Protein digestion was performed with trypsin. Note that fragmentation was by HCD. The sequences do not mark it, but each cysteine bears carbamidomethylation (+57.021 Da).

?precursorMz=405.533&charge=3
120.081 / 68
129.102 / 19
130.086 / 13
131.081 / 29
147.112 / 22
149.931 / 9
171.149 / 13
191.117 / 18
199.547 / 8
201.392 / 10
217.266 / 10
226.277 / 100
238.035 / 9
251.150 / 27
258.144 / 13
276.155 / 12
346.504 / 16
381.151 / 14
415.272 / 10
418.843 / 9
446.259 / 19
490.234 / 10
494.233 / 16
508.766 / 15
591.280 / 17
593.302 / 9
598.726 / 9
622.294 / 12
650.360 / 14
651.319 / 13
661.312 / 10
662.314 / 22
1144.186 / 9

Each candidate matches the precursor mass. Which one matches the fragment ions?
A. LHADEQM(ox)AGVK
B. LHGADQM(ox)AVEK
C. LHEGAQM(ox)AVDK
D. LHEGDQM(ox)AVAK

It's B: LHGADQM(ox)AVEK.

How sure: very strong
Fragment annotation:
129.102,y(1)-H2O
130.086,y(1)-NH3
147.112,y(1)
251.150,b(2)
258.144,y(2)-H2O
276.155,y(2)
381.151,HGAD internal
446.259,y(4)
494.233,b(5)
593.302,y(5)
622.294,b(6)